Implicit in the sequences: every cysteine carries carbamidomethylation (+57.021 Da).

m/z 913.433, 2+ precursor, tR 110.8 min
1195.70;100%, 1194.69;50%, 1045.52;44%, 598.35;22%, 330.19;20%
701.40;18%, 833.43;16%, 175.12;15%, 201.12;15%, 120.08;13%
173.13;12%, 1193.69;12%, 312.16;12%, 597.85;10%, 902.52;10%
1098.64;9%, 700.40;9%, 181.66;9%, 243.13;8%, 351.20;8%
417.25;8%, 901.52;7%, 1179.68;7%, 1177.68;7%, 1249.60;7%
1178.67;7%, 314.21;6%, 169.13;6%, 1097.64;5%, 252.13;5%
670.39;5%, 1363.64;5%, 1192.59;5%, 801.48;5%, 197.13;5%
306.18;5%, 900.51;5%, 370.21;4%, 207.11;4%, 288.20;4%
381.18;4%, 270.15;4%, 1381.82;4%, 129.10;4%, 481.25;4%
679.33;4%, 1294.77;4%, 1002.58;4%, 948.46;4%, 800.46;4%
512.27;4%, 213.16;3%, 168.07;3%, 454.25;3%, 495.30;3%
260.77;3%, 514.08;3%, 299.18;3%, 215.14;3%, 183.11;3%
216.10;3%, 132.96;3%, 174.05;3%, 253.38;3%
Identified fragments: 175.12 is y1 +R, 288.20 is y2 +L, 417.25 is y3 +E, 833.43 is y7, 948.46 is y8 +D, 1045.52 is y9 +P, 1192.59 is y10 +F, 1249.60 is y11 +G, 1363.64 is y12 +N, 306.18 is a3, 120.08 is immonium F
What it could be:
  VSFENGFPDSTLDELR	near certain
Mods: none | Formula: C80H120N20O29 | Monoisotopic mass: 1824.8530 Da | Explained intensity: 21% | Backbone bonds with an ion: 9 of 15 | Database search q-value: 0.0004 | Species: Mycobacterium tuberculosis | Measured neutral mass: 1824.851 Da

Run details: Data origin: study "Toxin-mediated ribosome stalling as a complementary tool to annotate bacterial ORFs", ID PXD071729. In terms of species, the sample is from Mycobacterium tuberculosis H37Rv. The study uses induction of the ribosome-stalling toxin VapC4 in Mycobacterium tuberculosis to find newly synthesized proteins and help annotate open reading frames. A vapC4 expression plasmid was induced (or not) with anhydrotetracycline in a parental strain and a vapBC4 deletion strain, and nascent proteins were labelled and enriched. Proteolytic enzyme: trypsin. Note that the instrument was Orbitrap Eclipse.